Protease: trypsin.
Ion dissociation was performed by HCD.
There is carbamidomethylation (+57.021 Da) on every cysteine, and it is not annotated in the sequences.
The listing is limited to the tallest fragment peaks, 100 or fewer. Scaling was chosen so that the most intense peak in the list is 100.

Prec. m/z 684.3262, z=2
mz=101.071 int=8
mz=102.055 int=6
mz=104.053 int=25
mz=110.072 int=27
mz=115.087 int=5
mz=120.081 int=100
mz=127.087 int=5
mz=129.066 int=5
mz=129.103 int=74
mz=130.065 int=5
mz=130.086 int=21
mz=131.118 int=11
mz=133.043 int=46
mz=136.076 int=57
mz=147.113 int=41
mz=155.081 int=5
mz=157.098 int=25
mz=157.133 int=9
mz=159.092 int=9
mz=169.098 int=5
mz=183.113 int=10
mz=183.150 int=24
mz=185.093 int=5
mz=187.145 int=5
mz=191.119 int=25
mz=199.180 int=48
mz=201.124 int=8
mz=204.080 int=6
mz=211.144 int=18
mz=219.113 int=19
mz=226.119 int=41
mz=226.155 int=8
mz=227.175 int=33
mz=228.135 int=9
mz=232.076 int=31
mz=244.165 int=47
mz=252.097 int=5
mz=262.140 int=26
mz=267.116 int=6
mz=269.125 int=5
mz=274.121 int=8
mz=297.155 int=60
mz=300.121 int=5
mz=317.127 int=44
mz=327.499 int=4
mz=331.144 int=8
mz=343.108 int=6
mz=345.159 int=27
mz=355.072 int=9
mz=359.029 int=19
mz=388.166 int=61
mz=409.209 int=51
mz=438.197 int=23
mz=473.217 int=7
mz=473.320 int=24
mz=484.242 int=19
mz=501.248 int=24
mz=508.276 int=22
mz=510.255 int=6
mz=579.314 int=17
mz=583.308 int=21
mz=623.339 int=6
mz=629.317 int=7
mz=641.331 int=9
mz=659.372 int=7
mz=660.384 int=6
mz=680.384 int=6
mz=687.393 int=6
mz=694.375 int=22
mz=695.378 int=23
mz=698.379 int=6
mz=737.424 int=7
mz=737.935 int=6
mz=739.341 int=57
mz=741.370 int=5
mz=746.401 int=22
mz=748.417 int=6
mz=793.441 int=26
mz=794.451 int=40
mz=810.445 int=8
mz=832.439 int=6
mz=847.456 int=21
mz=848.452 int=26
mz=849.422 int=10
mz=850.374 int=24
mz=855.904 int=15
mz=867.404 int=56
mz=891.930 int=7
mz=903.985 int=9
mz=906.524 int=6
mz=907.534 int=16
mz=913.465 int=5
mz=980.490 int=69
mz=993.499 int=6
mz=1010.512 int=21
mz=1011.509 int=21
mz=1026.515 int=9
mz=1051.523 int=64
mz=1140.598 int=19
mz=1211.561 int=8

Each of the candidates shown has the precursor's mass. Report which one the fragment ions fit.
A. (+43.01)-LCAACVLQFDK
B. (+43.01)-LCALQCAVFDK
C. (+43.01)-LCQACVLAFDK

B
Matches among the b and y ions: 9 for A, 14 for B and 7 for C.

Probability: 0.99
Annotated peaks:
120.08,imm. F
129.10,a(1)
980.49,y(8)
1051.52,y(9)
388.17,b(3)
739.34,y(6)
867.40,y(7)
409.21,y(3)
133.04,imm. C(cam)
317.13,b(2)
147.11,y(1)
345.16,internal CAL
262.14,y(2)
157.10,b(1)
850.37,y(7)-NH3
501.25,b(4)
508.28,y(4)
130.09,y(1)-NH3
579.31,y(5)
331.14,internal CAV
1211.56,y(10)
101.07,imm. Q
473.22,internal CALQ
Apparently also in the isolation window: PLPSDIAVIMYTSGSTGLPK (3+, m/z 683.03): b(2) 211.14, y(2) 244.17, b(5) 510.26, b(6) 623.34, y(7) 659.37, b(7) 694.38, y(8) 746.40, b(8) 793.44, y(9) 847.46, b(9) 906.52, y(10) 1010.51